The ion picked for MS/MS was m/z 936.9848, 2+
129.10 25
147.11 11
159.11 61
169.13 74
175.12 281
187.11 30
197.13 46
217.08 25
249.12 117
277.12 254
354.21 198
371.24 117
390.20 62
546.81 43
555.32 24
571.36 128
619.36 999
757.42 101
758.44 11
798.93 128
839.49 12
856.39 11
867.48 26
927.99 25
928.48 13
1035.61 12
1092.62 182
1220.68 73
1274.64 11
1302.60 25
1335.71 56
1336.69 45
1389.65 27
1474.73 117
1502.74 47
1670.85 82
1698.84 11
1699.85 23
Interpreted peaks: y1 +R 175.12, y3 +PV 371.24, y5 +SI 571.36, y7 +GE 757.42, y10²⁺ +PVR 555.32, y12²⁺ +GA 619.36, y15²⁺ +LMD 798.93, b2 +FE 277.12, b3 +L 390.20, b12 1302.60, b13 +S 1389.65, b14 +I 1502.74, b16 +PV 1698.84, y3-NH3 354.21, y10-NH3 1092.62, y10-NH3²⁺ 546.81, y12-NH3 1220.68, y13-NH3 1335.71, a2 249.12, a14 1474.73, a16 1670.85, p-H2O²⁺ 927.99, p-NH3²⁺ 928.48, internal PV-CO 169.13, internal PV 197.13, internal ES 217.08
Best hit: FELMDGAPVRGESIPVR (confident)
PTMs: none
Molecular formula: C82H133N23O25S
Calculated monoisotopic mass: 1871.9564 Da
Precursor error: -0.7 ppm
Explained intensity: 92%
Cleavages seen: 9 of 16
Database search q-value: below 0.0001
Organism: Arabidopsis thaliana
Precursor neutral mass: 1871.955 Da

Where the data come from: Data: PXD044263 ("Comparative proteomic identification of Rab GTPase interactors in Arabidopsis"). Sample source (organism): Arabidopsis thaliana. The sample: strain: Col-0; material: roots; treatment: naphthyl acetic acid; dose: 5 µM; time: 3 days after treatment (17 days growth); medium: 0.3x Murashige and Skoog, 1% sucrose, liquid; extract: anti-GFP co-immunoprecipitation of crosslinked microsomes. Enzyme: trypsin. Instrument for these spectra: Q Exactive.